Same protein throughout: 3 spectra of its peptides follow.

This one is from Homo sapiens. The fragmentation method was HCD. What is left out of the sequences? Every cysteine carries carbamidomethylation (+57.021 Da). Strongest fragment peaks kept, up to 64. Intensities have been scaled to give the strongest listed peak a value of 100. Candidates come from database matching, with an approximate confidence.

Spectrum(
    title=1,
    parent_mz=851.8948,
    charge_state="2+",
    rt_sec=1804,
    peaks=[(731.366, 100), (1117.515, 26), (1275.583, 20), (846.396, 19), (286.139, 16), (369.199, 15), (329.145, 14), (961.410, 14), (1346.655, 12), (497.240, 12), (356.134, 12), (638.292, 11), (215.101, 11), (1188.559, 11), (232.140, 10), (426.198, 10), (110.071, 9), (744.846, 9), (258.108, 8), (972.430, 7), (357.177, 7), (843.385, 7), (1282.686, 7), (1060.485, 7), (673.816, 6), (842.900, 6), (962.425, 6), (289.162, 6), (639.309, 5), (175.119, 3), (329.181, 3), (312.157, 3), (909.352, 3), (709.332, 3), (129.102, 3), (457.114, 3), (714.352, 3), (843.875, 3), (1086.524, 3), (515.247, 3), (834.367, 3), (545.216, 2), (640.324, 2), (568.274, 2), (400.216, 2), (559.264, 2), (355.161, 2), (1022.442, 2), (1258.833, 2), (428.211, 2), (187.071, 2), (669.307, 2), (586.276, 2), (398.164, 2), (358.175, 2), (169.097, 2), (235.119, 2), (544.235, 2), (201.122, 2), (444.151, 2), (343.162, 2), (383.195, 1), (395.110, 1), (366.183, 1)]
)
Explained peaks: {"110.071": "imm H", "175.119": "y1+", "187.071": "internal DA", "215.101": "b2+", "232.140": "y2+", "235.119": "internal PH", "258.108": "internal DAA", "286.139": "b3+", "329.145": "internal DAAA", "329.181": "a4+", "343.162": "internal AGVD", "357.177": "b4+", "369.199": "y3+", "400.216": "a5+", "428.211": "b5+", "497.240": "b6-H2O+", "515.247": "b6+", "559.264": "y10++", "568.274": "b7-H2O+", "586.276": "b7+", "638.292": "y12++", "673.816": "y13++", "709.332": "y14++", "714.352": "y6-NH3+", "731.366": "y6+", "744.846": "y15++", "842.900": "prec-H2O++", "843.385": "prec-NH3++", "846.396": "y7+", "961.410": "y8+", "972.430": "b11+", "1060.485": "y9+", "1117.515": "y10+", "1188.559": "y11+", "1275.583": "y12+"}
Best hit: VDAAASAGVDDPHQHGR, very high, 99%

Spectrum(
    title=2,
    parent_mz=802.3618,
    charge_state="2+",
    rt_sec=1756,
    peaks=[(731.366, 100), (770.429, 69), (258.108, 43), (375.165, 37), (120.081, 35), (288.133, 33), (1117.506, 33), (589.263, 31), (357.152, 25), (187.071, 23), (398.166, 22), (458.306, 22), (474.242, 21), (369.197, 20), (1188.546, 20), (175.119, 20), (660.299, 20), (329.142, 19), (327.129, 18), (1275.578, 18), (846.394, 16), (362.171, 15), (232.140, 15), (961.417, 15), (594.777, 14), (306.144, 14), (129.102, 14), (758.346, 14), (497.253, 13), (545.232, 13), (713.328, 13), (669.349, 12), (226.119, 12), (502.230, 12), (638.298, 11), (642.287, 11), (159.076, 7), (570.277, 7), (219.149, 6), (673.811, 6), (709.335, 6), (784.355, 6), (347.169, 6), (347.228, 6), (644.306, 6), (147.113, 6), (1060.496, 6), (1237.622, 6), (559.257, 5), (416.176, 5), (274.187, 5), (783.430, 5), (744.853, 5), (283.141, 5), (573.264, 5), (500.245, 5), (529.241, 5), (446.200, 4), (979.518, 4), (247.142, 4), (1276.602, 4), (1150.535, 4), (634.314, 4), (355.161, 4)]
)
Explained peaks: {"159.076": "a2+", "175.119": "y1+", "187.071": "b2+", "232.140": "y2+", "258.108": "b3+", "329.142": "b4+", "369.197": "y3+", "398.166": "b5-H2O+", "416.176": "b5+", "497.253": "y4+", "545.232": "b12-H2O++", "559.257": "y10++", "594.777": "y11++", "634.314": "y5+", "638.298": "y12++", "673.811": "y13++", "709.335": "y14++", "731.366": "y6+", "744.853": "y15++", "846.394": "y7+", "961.417": "y8+", "1060.496": "y9+", "1117.506": "y10+", "1188.546": "y11+", "1275.578": "y12+"}
Best hit: DAAASAGVDDPHQHGR, very high, 99%

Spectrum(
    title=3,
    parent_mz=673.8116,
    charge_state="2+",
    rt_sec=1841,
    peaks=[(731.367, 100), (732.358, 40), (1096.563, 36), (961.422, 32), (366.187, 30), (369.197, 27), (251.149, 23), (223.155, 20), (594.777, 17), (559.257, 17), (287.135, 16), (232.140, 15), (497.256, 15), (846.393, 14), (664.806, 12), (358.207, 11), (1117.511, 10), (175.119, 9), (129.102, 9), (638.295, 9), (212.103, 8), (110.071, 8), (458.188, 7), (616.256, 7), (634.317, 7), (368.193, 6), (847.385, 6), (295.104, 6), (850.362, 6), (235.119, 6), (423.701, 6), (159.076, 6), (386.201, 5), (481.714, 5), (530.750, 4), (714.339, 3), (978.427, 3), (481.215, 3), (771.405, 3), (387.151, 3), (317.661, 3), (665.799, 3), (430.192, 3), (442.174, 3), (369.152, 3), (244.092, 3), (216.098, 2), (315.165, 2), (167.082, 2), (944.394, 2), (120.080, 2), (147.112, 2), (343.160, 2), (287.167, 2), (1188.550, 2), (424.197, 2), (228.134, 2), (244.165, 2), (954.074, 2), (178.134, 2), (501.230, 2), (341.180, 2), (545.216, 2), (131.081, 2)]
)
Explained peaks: {"110.071": "imm H", "131.081": "a2+", "159.076": "b2+", "175.119": "y1+", "212.103": "b3-H2O+", "216.098": "internal SAG", "228.134": "internal AGV", "232.140": "y2+", "235.119": "internal PH", "287.135": "b4+", "315.165": "internal SAGV", "343.160": "internal AGVD", "358.207": "a5+", "366.187": "y6++", "368.193": "b5-H2O+", "369.197": "y3+", "386.201": "b5+", "387.151": "internal GVDD", "423.701": "y7++", "481.215": "y8++", "497.256": "y4+", "501.230": "b6+", "530.750": "y9++", "559.257": "y10++", "594.777": "y11++", "616.256": "b7+", "634.317": "y5+", "638.295": "y12++", "664.806": "prec-H2O++", "714.339": "y6-NH3+", "731.367": "y6+", "846.393": "y7+", "850.362": "b9+", "944.394": "y8-NH3+", "961.422": "y8+", "978.427": "b10+", "1117.511": "y10+", "1188.550": "y11+"}
Best hit: ASAGVDDPHQHGR, very high, 99%

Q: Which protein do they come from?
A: Cartilage acidic protein 1 (CRTAC1, Q9NQ79).

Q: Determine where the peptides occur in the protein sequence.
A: VDAAASAGVDDPHQHGR (277-293), DAAASAGVDDPHQHGR (278-293), ASAGVDDPHQHGR (281-293).

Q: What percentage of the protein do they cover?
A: 17 of 661 residues; coverage 3%.